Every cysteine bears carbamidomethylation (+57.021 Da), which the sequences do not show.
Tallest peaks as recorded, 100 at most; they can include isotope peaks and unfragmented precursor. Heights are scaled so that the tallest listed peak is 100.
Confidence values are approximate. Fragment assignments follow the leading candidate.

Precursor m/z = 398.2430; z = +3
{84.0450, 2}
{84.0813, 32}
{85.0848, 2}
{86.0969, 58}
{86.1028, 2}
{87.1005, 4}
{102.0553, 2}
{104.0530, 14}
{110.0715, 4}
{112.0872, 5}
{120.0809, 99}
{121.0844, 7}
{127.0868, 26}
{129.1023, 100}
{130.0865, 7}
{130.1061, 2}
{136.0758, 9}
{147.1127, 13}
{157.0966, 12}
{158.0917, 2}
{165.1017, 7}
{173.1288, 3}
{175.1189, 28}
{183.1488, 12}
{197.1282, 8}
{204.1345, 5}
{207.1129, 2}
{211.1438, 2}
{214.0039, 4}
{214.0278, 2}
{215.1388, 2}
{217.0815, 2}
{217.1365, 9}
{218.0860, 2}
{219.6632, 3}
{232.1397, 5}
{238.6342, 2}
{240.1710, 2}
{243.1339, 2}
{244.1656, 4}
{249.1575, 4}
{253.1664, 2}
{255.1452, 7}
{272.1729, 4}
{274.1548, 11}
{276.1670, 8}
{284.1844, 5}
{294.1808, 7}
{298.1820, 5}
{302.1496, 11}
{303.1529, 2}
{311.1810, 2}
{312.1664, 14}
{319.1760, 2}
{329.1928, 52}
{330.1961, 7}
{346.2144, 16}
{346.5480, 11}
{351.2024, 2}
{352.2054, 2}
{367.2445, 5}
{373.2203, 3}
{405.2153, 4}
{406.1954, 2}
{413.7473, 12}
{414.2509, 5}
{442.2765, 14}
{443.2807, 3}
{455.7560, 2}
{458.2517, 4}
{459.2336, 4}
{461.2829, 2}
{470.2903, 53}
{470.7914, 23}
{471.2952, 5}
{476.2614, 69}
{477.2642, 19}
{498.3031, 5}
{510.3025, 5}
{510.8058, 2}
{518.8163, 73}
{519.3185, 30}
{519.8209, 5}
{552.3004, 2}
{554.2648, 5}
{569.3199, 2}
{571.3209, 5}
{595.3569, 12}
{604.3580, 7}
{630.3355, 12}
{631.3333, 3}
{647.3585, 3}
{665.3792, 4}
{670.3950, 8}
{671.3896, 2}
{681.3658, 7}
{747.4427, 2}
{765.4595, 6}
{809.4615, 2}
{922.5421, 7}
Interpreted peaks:
- 84.0450: immonium E-H2O
- 86.0969: immonium L/I
- 87.1005: immonium L/I isotope
- 102.0553: immonium E
- 112.0872: immonium R-NH3
- 129.1023: a2
- 130.1061: a2 isotope
- 157.0966: b2
- 158.0917: y1-NH3
- 165.1017: y3^2+
- 175.1189: y1
- 183.1488: int(PL-CO)
- 197.1282: int(VP)
- 211.1438: int(PL)
- 215.1388: int(EL-CO)
- 243.1339: int(EL)
- 253.1664: b5-H2O^2+
- 255.1452: y2-NH3
- 272.1729: y2
- 311.1810: y3-H2O
- 312.1664: y3-NH3
- 329.1928: y3
- 330.1961: y3 isotope
- 346.2144: y9^3+
- 346.5480: y9^3+ isotope
- 367.2445: int(PLR)
- 413.7473: y7^2+
- 414.2509: y7^2+ isotope
- 442.2765: y4
- 443.2807: y4 isotope
- 461.2829: b9^2+
- 470.2903: y8^2+
- 470.7914: y8^2+ isotope
- 471.2952: y8^2+ 2nd isotope
- 498.3031: int(LRVE)
- 510.3025: y9-NH3^2+
- 510.8058: y9-NH3^2+ isotope
- 518.8163: y9^2+
- 519.3185: y9^2+ isotope
- 519.8209: y9^2+ 2nd isotope
- 571.3209: y5
- 595.3569: int(PLRVE)
- 670.3950: y6
- 809.4615: y7-NH3
- 922.5421: y8-NH3
Best candidate: GVPLRVELGPR
Assignment confidence: 0.99
Could also be: none
PTMs: none; Backbone bonds with an ion: 9 of 10; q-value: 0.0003; Source protein: proline--tRNA ligase (DPMN_099582, A0A9D4LEA6); Position in protein: 39-49; Neutral mass: 1191.707 Da; Residues whose order the peaks leave open: G1-V2

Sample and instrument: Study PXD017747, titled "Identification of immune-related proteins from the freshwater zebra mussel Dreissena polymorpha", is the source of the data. The sample was sourced from Dreissena polymorpha. Peptides were produced with trypsin as the protease. Spectra were acquired on Q Exactive HF.